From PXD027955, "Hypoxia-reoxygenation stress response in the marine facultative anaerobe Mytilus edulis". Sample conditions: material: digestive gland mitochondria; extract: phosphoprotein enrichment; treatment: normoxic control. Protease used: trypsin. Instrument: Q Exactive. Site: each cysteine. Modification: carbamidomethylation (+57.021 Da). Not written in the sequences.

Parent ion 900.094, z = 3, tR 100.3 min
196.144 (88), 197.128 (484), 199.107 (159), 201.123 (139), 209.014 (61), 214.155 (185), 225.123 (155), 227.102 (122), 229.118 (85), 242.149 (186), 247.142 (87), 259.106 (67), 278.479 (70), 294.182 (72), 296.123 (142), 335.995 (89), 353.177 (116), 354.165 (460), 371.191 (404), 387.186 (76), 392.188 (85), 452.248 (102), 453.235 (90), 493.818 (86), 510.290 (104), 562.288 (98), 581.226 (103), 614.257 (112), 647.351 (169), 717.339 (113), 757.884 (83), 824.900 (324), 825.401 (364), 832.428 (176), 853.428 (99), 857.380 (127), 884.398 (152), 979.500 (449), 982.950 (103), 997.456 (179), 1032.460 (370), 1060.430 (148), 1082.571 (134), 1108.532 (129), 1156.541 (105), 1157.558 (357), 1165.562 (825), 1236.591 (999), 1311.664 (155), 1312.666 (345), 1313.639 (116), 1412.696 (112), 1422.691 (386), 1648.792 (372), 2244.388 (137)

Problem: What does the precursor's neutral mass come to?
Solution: Using (m/z − 1.00728) × 3, the mass is 2697.260 Da.

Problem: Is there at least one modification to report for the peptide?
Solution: None to report.

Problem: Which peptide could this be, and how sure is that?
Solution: QLEVYTSGGDPESVAGEFGQHSLYK [0.99]

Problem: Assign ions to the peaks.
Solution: 199.107 int. PE-CO | 201.123 int. SL | 214.155 a2 | 225.123 b2-NH3 | 227.102 int. PE | 229.118 int. EV | 242.149 b2 | 353.177 b3-H2O | 354.165 b3-NH3 | 371.191 b3 | 387.186 int. ESVA | 452.248 b4-H2O | 453.235 b4-NH3 | 510.290 y4 | 647.351 y5 | 717.339 b6-NH3 | 824.900 y15++ | 825.401 y15++ isotope | 832.428 y7 | 979.500 y8 | 982.950 y19++ | 1032.460 b10-H2O | 1108.532 y9 | 1165.562 y10 | 1236.591 y11 | 1422.691 y13 | 1648.792 y15

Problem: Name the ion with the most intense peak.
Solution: The identity of the m/z 1236.591 peak is y11: the last 11 residues (AGEFGQHSLYK), charge 1+.

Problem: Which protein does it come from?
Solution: Eukaryotic translation initiation factor 3 subunit L (MEDL_59812, A0A8S3UQE8), residues 367 to 391; it is shared, with other genes numbering 1.

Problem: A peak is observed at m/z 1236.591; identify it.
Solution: m/z 1236.591 represents y11, namely the last 11 residues (AGEFGQHSLYK), charge 1+.

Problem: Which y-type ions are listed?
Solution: y4, y5, y7, y8, y9, y10, y11, y13, y15 and y19.